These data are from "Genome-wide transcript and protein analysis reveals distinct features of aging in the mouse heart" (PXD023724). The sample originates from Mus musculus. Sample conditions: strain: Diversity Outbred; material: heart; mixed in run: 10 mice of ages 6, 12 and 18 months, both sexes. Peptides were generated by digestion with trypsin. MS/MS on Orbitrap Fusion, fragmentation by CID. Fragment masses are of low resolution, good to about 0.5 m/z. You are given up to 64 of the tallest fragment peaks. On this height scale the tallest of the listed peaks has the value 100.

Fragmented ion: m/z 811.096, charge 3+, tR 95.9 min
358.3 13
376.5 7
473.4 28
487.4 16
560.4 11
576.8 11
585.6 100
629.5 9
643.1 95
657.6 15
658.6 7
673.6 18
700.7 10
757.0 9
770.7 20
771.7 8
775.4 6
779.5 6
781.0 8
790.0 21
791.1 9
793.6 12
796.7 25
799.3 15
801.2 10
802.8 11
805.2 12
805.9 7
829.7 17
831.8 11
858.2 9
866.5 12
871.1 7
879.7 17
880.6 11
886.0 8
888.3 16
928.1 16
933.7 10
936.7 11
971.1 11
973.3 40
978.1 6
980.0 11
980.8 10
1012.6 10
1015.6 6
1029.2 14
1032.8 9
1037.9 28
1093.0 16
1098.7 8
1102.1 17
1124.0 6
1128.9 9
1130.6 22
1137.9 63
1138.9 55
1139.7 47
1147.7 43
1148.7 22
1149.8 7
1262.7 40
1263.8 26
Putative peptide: no confident match
Neutral mass: 2430.266 Da